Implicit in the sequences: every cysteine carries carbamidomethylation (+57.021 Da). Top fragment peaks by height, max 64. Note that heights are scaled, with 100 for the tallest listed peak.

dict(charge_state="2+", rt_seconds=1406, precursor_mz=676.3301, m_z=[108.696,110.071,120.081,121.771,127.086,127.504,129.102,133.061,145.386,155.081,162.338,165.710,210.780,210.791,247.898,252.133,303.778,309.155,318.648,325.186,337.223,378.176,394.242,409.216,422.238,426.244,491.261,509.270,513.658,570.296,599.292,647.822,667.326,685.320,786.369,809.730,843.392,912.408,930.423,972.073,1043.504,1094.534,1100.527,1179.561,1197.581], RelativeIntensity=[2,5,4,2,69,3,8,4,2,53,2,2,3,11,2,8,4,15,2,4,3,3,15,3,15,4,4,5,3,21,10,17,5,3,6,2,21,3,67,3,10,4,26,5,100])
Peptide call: GPPGISGTDGSPGPR
Probability correct: 99%
Mods: none
Molecular formula: C56H90N18O21
Calculated monoisotopic mass: 1350.6528 Da
Bonds covered: 10 of 14
Source protein: Collagen alpha chain-like (LOC116301179, A0A6P8IHH8)
Location: 1057-1071
Precursor neutral mass: 1350.646 Da
Fragment ions: 127.09 a2, 155.08 b2, 252.13 b3, 309.16 b4, 394.24 a5, 409.22 y4-NH3, 422.24 b5, 426.24 y4, 491.26 b6-H2O, 509.27 b6, 570.30 y6, 599.29 y13(2+), 647.82 y14(2+), 667.33 precursor-H2O(2+), 685.32 y7, 786.37 y8, 843.39 y9, 912.41 y10-H2O, 930.42 y10, 1043.50 y11, 1100.53 y12, 1179.56 y13-H2O, 1197.58 y13

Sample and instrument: Species of origin: Actinia fragacea. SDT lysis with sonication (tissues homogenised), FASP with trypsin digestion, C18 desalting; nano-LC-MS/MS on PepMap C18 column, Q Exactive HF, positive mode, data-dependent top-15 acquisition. Experimental condition: extract: SDT buffer protein extract, trypsin digest. Proteins were cut into peptides with trypsin. Spectra were recorded on Q Exactive HF using HCD fragmentation.